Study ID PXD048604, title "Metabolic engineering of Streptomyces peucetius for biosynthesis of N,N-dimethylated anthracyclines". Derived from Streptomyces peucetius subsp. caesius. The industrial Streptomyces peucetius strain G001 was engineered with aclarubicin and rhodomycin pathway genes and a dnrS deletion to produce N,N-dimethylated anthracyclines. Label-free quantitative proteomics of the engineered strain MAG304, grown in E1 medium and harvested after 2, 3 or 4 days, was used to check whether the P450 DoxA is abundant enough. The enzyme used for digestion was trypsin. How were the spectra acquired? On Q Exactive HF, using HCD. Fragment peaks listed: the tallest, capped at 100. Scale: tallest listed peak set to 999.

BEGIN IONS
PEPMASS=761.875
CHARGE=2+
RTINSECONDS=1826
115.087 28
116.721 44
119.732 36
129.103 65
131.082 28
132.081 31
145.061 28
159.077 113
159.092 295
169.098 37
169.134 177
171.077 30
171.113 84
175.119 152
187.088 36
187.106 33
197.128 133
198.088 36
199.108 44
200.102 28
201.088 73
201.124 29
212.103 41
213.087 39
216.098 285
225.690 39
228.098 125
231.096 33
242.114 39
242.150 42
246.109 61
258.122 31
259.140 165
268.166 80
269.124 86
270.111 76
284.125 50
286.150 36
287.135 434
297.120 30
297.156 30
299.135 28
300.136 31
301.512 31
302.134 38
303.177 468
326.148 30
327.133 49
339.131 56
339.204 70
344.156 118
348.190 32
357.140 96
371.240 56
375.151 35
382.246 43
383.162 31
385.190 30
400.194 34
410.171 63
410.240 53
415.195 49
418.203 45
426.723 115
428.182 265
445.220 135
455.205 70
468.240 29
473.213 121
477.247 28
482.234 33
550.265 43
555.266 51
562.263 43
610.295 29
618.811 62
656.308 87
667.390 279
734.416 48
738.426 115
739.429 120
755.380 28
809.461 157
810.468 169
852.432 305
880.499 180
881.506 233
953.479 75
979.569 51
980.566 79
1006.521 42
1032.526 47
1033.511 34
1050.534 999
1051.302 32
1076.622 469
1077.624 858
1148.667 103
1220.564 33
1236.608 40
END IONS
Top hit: TGGAWPTPVTHDQR, 99%
Chemical formula: C66H99N21O21 | Monoisotopic mass: 1521.7324 Da | Explained intensity: 49% | Neutral mass: 1521.735 Da | Residues the ladder does not order: T1-G2
Explained peaks:
131.082: a_2
159.077: b_2
159.092: imm W
169.134: int(PV-CO)
171.113: int(PT-CO)
175.119: y_1
197.128: int(PV)
198.088: b_3-H2O
199.108: int(PT)
201.124: int(VT)
216.098: b_3
258.122: int(AW)
259.140: a_4
269.124: b_4-H2O
286.150: y_2-NH3
287.135: b_4
303.177: y_2
385.190: int(WPT)
400.194: y_3-H2O
418.203: y_3
426.723: y_7²⁺
445.220: a_5
455.205: b_5-H2O
468.240: y_8-H2O²⁺
473.213: b_5
477.247: y_8²⁺
550.265: int(PVTHD)
555.266: y_4
610.295: y_10-NH3²⁺
618.811: y_10²⁺
656.308: y_5
755.380: y_6
852.432: y_7
953.479: y_8
1032.526: y_9-H2O
1033.511: y_9-NH3
1050.534: y_9
1220.564: b_12
1236.608: y_10